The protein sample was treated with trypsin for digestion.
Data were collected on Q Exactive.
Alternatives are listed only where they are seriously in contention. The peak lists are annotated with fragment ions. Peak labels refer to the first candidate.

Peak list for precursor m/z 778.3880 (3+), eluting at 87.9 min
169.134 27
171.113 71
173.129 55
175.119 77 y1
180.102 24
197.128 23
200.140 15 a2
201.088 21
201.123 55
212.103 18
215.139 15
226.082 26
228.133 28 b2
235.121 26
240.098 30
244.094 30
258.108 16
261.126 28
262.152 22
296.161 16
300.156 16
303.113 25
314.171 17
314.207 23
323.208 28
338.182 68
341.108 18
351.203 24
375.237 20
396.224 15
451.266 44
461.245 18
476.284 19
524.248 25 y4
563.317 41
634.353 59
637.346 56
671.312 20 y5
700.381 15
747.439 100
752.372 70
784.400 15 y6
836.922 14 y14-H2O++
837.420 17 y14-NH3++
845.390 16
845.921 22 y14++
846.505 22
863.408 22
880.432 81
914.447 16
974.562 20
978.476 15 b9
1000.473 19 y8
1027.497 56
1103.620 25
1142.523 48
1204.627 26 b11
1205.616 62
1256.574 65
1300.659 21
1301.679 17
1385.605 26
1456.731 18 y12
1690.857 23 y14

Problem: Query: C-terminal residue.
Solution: Arginine, symbol R.

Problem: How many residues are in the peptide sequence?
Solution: The peptide is 20 residues long.

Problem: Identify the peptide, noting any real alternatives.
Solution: INC(cam)AAIPHTLLESELFGYER
Confidence in the match: 0.90
Probable co-eluting peptide: EALASADQGADTVEQVIASTLSR (3+, m/z 778.06): 201.088 b2 | 262.152 y2 | 314.171 b3 | 375.237 y3 | 476.284 y4 | 563.317 y5 | 634.353 y6 | 747.439 y7 | 846.505 y8 | 974.562 y9